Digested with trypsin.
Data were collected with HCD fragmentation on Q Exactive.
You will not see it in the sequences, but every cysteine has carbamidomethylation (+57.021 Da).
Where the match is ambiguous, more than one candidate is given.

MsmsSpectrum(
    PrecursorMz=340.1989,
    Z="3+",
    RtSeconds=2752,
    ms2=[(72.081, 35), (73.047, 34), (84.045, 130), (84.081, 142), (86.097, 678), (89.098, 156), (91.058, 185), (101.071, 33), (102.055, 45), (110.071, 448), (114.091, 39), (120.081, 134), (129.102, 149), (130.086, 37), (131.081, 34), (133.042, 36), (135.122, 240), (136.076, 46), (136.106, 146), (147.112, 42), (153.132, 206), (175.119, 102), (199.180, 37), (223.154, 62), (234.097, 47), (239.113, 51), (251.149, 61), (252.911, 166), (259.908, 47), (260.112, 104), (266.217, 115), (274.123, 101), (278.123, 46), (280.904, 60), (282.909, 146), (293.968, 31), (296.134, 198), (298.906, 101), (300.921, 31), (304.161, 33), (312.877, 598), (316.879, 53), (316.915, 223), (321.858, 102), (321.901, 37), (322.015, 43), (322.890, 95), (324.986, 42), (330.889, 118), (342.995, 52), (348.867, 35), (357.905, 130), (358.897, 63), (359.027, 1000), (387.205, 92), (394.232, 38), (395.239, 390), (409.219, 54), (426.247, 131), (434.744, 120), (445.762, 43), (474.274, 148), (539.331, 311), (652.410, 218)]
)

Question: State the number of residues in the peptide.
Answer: 9 residues.

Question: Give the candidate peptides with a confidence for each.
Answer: AGTHILCIK(+6) - very strong

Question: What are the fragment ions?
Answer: y1 (153.13) | y2 (266.22) | y3 (426.25) | y4 (539.33) | y5 (652.41) | y6^2+ (395.24) | y7^2+ (445.76) | y8^2+ (474.27) | y1-18 (135.12) | y1-17 (136.11) | y3-17 (409.22) | a2 (101.07) | internal GTH-18 (278.12) | internal GTH (296.13) | internal ILC (387.21) | immonium L/I (86.10) | immonium H (110.07) | immonium C(cam) (133.04)